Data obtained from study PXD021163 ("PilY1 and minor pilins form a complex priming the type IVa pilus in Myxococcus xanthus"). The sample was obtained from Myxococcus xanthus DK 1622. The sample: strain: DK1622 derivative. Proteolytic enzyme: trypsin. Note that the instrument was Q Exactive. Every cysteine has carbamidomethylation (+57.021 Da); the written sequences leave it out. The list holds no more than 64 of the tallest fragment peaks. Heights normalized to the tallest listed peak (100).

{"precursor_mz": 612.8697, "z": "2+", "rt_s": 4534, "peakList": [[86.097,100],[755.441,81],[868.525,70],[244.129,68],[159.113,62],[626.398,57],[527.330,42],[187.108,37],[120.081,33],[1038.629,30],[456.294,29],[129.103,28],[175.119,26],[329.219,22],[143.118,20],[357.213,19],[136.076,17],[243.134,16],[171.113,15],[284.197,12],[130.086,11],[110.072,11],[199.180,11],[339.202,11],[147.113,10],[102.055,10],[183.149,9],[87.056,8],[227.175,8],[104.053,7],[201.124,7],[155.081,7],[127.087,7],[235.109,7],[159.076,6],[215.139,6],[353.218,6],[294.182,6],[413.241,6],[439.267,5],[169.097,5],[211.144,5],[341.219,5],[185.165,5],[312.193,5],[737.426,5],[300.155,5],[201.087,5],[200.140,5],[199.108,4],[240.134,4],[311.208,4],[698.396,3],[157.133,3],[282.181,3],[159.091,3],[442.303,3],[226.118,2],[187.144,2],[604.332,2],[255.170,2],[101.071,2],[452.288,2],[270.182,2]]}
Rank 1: SVGLLEVAPALR
Chance of being right: 99%
PTMs: none
Formula: C55H97N15O16
Matched intensity: 78%
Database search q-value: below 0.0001
From protein: Haem-binding uptake Tiki superfamily ChaN domain-containing protein (MXAN_5515, Q1D115)
Assignments: 175.119 y1 | 456.294 y4 | 527.330 y5 | 626.398 y6 | 755.441 y7 | 868.525 y8 | 1038.629 y10 | 187.108 b2 | 244.129 b3 | 357.213 b4 | 439.267 y4-NH3 | 737.426 y7-H2O | 169.097 b2-H2O | 226.118 b3-H2O | 339.202 b4-H2O | 452.288 b5-H2O | 159.113 a2 | 329.219 a4 | 143.118 internal GL-CO | 171.113 internal GL | 199.180 internal LL-CO | 215.139 internal LE-CO | 227.175 internal LL | 240.134 internal APA | 243.134 internal LE | 270.182 internal VGL | 282.181 internal PAL | 284.197 internal GLL | 300.155 internal EVA | 353.218 internal APAL | 413.241 internal GLLE | 86.097 imm L/I | 102.055 imm E